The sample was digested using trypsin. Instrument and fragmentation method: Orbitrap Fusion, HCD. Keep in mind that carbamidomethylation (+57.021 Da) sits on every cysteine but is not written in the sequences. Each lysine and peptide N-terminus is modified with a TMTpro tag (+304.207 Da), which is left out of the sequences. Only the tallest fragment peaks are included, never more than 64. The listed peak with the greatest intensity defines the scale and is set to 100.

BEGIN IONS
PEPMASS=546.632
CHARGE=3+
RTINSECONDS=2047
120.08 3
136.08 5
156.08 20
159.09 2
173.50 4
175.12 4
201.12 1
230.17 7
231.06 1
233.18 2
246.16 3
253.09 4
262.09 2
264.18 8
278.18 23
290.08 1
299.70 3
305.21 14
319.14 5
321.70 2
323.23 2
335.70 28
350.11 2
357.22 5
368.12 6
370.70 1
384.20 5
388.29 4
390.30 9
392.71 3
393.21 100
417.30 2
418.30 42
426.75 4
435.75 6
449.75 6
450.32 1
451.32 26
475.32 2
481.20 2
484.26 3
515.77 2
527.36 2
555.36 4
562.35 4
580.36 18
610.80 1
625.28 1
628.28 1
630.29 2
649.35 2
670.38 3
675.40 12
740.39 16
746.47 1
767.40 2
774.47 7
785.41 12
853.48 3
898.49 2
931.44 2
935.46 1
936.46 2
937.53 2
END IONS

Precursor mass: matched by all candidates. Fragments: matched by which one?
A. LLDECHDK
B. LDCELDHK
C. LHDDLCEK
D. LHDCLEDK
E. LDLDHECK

C = LHDDLCEK.

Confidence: 99%
Peak identities:
451.32 y1
580.36 y2
740.39 y3
370.70 y3^2+
853.48 y4
610.80 y7^2+
418.30 b1
555.36 b2
278.18 b2^2+
670.38 b3
335.70 b3^2+
785.41 b4
393.21 b4^2+
898.49 b5
449.75 b5^2+
562.35 y2-H2O
767.40 b4-H2O
384.20 b4-H2O^2+
390.30 a1
527.36 a2
231.06 int. DD
253.09 int. HD
262.09 int. CE-CO
290.08 int. CE
368.12 int. HDD
481.20 int. HDDL
305.21 tag ion